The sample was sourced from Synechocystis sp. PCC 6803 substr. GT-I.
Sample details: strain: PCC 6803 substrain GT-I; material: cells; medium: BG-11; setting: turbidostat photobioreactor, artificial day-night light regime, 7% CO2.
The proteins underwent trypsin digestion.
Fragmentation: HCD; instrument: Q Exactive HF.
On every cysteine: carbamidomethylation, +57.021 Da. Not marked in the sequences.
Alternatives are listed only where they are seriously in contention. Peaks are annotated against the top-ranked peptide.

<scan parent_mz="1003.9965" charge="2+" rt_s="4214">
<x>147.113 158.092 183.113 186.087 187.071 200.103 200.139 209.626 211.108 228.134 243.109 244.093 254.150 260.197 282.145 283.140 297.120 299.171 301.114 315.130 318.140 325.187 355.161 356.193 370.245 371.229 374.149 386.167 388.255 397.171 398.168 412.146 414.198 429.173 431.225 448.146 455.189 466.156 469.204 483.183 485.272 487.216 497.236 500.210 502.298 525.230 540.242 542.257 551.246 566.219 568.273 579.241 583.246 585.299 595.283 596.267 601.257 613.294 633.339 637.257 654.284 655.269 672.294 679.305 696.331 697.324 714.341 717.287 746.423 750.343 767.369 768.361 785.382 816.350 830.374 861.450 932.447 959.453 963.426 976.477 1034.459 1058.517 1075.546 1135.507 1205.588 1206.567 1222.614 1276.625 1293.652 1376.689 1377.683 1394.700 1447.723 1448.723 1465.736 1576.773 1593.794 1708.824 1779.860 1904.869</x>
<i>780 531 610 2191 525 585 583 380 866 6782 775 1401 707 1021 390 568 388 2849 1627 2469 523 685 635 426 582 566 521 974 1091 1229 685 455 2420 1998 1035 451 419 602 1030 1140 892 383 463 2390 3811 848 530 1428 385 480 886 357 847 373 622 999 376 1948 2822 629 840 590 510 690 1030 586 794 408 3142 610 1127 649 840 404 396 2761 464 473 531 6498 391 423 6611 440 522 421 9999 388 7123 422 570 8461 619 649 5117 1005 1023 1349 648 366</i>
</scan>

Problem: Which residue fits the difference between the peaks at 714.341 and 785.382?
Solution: Observed 71.041, residue mass 71.037, matched to alanine (A).

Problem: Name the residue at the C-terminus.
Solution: Lysine, written K.

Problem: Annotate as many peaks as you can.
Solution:
* 147.113 = y1
* 260.197 = y2
* 388.255 = y3
* 502.298 = y4
* 633.339 = y5
* 746.423 = y6
* 861.450 = y7
* 976.477 = y8
* 1075.546 = y9
* 1222.614 = y10
* 1293.652 = y11
* 1394.700 = y12
* 1465.736 = y13
* 1593.794 = y14
* 1708.824 = y15
* 1779.860 = y16
* 228.134 = b2
* 299.171 = b3
* 414.198 = b4
* 542.257 = b5
* 613.294 = b6
* 714.341 = b7
* 785.382 = b8
* 932.447 = b9
* 370.245 = y3-H2O
* 371.229 = y3-NH3
* 485.272 = y4-NH3
* 959.453 = y8-NH3
* 1058.517 = y9-NH3
* 1205.588 = y10-NH3
* 1276.625 = y11-NH3
* 1376.689 = y12-H2O
* 1377.683 = y12-NH3
* 1447.723 = y13-H2O
* 1576.773 = y14-NH3
* 211.108 = b2-NH3
* 282.145 = b3-NH3
* 397.171 = b4-NH3
* 525.230 = b5-NH3
* 595.283 = b6-H2O
* 596.267 = b6-NH3
* 696.331 = b7-H2O
* 767.369 = b8-H2O
* 200.139 = a2
* 585.299 = a6
* 158.092 = internal NA-CO
* 186.087 = internal NA
* 187.071 = internal AD
* 200.103 = internal QA
* 243.109 = internal NQ
* 244.093 = internal DQ
* 301.114 = internal NAD
* 315.130 = internal ADQ
* 356.193 = internal NQI
* 374.149 = internal MNQ
* 386.167 = internal ADQA
* 429.173 = internal NADQ
* 1448.723 = y13-H2O isotope

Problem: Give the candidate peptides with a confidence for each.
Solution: INADQATAFVDDLMNQIK
Probability correct: 99%

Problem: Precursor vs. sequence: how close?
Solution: The deviation from the calculated m/z of 1003.9962 is +0.3 ppm.